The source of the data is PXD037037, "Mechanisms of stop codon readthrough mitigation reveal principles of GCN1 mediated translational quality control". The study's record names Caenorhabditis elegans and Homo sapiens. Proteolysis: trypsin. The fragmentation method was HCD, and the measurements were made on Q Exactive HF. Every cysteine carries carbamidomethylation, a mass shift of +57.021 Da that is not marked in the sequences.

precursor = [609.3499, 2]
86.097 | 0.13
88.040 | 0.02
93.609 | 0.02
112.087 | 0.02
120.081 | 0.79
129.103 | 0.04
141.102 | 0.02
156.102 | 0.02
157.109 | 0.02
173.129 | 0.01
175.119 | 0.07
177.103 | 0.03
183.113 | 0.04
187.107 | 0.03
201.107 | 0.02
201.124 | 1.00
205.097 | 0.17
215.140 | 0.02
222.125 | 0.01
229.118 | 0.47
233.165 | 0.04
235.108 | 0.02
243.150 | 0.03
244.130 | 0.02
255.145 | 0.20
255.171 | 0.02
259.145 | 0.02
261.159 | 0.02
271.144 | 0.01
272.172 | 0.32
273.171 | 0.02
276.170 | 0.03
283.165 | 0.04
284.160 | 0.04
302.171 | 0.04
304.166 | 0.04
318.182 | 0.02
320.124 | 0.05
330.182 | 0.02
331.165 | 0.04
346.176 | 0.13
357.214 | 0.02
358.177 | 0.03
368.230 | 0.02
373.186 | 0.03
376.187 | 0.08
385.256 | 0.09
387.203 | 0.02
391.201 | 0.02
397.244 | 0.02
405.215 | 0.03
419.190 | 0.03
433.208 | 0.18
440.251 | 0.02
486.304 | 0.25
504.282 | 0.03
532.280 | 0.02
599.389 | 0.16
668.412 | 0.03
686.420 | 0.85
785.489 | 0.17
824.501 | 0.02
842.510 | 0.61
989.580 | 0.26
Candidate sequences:
#1 DLFGVSLTIPR, 99%
PTMs: none
Molecular formula: C56H92N14O16
Monoisotopic mass: 1216.6816 Da
Mass error: +3.0 ppm
Backbone bonds with an ion: 9 of 10
Protein match: Peptidase M16 N-terminal domain-containing protein (ucr-2.2, Q22370)
Position in protein: 101-111
Species: Caenorhabditis elegans
Ions assigned: 86.097 -> immonium L/I; 88.040 -> a1; 112.087 -> immonium R-NH3; 120.081 -> immonium F; 157.109 -> y1-H2O; 175.119 -> y1; 177.103 -> internal FG-CO; 187.107 -> internal VS; 201.124 -> a2; 205.097 -> internal FG; 215.140 -> internal LT; 229.118 -> b2; 233.165 -> internal LF-CO; 244.130 -> internal GVS; 255.145 -> y2-NH3; 261.159 -> internal LF; 272.172 -> y2; 284.160 -> internal SLT-H2O; 302.171 -> internal SLT; 304.166 -> internal FGV; 318.182 -> internal LFG; 357.214 -> internal GVSL; 358.177 -> b3-H2O; 368.230 -> y3-NH3; 376.187 -> b3; 385.256 -> y3; 391.201 -> internal FGVS; 405.215 -> a4; 433.208 -> b4; 486.304 -> y4; 504.282 -> a5; 532.280 -> b5; 599.389 -> y5; 668.412 -> y6-H2O; 686.420 -> y6; 785.489 -> y7; 824.501 -> y8-H2O; 842.510 -> y8; 989.580 -> y9